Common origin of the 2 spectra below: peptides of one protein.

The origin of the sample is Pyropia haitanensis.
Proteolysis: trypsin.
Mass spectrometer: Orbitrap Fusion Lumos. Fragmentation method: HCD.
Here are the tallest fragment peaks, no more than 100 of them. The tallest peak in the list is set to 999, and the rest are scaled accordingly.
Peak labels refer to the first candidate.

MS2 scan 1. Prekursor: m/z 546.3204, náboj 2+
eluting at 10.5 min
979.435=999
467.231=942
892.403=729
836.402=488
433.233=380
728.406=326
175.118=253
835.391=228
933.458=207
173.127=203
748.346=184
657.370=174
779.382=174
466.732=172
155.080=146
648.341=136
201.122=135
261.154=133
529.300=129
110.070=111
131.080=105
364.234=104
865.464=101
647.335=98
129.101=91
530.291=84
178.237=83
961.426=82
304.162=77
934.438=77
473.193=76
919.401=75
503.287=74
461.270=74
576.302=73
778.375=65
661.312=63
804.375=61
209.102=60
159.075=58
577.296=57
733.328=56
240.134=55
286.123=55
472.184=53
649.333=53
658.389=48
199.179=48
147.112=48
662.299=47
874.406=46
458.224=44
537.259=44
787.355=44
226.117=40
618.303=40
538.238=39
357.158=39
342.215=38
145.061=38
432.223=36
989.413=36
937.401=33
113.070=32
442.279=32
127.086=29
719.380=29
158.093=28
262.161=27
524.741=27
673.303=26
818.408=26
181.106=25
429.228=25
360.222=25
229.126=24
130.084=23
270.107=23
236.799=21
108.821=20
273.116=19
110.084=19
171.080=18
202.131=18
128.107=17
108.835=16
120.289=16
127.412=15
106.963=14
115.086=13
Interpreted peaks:
| m/z | ion |
|---|---|
| 175.118 | y1 +R |
| 442.279 | y4 +PAV |
| 529.300 | y5 +S |
| 657.370 | y6 +Q |
| 728.406 | y7 +A |
| 865.464 | y8 +H |
| 433.233 | y8^2 |
| 364.234 | b3 +LLH |
| 158.093 | y1-NH3 |
| 199.179 | a2 |
| 110.070 | immonium H |
Candidate peptides:
  LLHAQSPAVR (0.99)
Further peaks fit a co-eluting peptide: GTPGMADTVNK, charge 2, m/z 545.76; its peaks: y1 147.112, b2 159.075, y2 261.154, y3 360.222, y4 461.270, y5 576.302, y6 647.335, y7 778.375

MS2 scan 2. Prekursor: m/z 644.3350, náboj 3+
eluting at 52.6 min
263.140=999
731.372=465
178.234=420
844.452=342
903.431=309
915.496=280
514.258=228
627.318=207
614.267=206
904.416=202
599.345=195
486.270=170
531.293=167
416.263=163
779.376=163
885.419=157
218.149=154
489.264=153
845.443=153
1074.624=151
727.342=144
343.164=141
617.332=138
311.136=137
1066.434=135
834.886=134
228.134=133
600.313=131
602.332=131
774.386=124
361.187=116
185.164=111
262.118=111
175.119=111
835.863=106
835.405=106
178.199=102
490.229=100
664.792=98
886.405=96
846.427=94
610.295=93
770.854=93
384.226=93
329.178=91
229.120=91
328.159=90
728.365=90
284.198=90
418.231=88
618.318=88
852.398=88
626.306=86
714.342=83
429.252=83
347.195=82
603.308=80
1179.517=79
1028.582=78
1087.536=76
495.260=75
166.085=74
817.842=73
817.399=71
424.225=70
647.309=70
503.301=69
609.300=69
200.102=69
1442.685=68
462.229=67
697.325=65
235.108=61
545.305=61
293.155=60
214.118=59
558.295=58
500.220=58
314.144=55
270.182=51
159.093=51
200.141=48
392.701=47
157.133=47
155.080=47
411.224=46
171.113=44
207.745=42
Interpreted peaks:
| m/z | ion |
|---|---|
| 218.149 | y2 +AK |
| 347.195 | y3 +E |
| 418.231 | y4 +A |
| 489.264 | y5 +A |
| 617.332 | y6 +Q |
| 731.372 | y7 +N |
| 844.452 | y8 +I |
| 915.496 | y9 +A |
| 1028.582 | y10 +L |
| 200.102 | b2 +QA |
| 328.159 | b3 +Q |
| 627.318 | b6 +LAD |
| 774.386 | b7 +F |
| 903.431 | b8 +E |
| 1087.536 | b10 +LA |
| 200.141 | y2-H2O |
| 329.178 | y3-H2O |
| 600.313 | y6-NH3 |
| 714.342 | y7-NH3 |
| 311.136 | b3-NH3 |
| 424.225 | b4-NH3 |
| 495.260 | b5-NH3 |
| 609.300 | b6-H2O |
| 610.295 | b6-NH3 |
| 885.419 | b8-H2O |
| 886.405 | b8-NH3 |
| 343.164 | int. AAEA |
| 384.226 | int. AQLA |
Candidate peptides:
  QAQLADFELAINQAAEAK (0.99)

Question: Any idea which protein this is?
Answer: Uncharacterized protein (I4F81_008470, A0ACC3C7U9, Pyropia yezoensis).

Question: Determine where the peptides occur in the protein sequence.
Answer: LLHAQSPAVR (385-394), QAQLADFELAINQAAEAK (559-576).

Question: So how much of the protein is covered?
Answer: The coverage comes to 28 of 709 residues, or 4%.